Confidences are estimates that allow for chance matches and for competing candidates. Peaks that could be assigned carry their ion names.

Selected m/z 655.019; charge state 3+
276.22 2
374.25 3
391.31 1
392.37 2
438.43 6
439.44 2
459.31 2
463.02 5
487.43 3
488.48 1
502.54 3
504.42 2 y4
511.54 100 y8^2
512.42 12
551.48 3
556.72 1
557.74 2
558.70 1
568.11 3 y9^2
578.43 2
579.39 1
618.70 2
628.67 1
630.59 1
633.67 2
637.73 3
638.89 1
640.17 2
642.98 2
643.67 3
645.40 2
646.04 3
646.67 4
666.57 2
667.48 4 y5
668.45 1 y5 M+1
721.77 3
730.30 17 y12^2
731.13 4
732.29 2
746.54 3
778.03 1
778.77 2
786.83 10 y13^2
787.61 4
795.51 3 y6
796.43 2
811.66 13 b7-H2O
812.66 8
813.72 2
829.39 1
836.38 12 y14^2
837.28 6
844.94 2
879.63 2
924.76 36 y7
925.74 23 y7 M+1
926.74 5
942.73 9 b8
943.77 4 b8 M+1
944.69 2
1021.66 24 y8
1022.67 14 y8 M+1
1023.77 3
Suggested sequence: EYVIKPVIPEQYLDEK
Probability correct: 0.99
Modifications: none
Formula: C92H143N19O28
Calculated mass: 1962.0350 Da
Share of listed intensity explained: 67%
Backbone bonds with an ion: 9 of 15
Neutral mass: 1962.035 Da
Residues the ladder does not order: E1-Y2, K5-V7, L13-K16

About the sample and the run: Source species: Selaginella moellendorffii. Sample details: run type: fraction series; material: green tissue; extract: native protein extract, size exclusion chromatography; fraction: SEC fraction 05. Enzyme: trypsin. Spectra from Orbitrap Fusion Lumos. Expect fragment mass errors of up to 0.5 m/z.